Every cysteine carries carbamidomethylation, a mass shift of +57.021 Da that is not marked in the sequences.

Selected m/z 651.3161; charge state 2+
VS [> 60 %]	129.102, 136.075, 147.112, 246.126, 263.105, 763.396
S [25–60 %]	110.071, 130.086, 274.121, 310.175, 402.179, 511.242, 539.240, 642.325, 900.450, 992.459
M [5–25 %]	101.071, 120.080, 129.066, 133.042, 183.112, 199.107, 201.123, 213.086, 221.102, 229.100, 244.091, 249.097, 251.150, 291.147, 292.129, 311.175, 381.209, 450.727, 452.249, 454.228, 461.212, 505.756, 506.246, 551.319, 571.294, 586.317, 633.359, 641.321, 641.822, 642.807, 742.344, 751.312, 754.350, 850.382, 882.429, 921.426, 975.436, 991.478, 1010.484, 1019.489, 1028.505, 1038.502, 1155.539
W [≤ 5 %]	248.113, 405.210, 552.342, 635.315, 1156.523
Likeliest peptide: CLQHPDVAAYK [confident]
PTMs: only the fixed ones
Molecular formula: C57H88N16O17S
Intensity explained: 78%
Order taken from the database: P5-D6
Identified fragments: y1 147.11 | y2 310.18 | y3 381.21 | y4 452.25 | y5 551.32 | y7 763.40 | y8 900.45 | y8++ 450.73 | y9 1028.51 | y10++ 571.29 | b2 274.12 | b3 402.18 | b4 539.24 | b6 751.31 | b7 850.38 | b8 921.43 | b8++ 461.21 | b9 992.46 | b10 1155.54 | y1-H2O 129.10 | y1-NH3 130.09 | y8-H2O 882.43 | y9-H2O++ 505.76 | y9-NH3++ 506.25 | b9-NH3 975.44 | a1 133.04 | a2 246.13 | a4 511.24 | p-H2O++ 642.33 | p-NH3++ 642.81 | PD internal 213.09 | VAAY internal 405.21 | PDVAA internal 454.23 | Imm-Q 101.07 | Imm-H 110.07 | Imm-Y 136.08

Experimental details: Sampled organism(s): Homo sapiens. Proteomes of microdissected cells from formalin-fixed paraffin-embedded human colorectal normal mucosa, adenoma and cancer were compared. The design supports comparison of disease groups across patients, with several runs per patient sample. Conditions of this sample: material: colorectal tissue, microdissected cells (FFPE); clinical group: normal mucosa. Fragmentation type: HCD.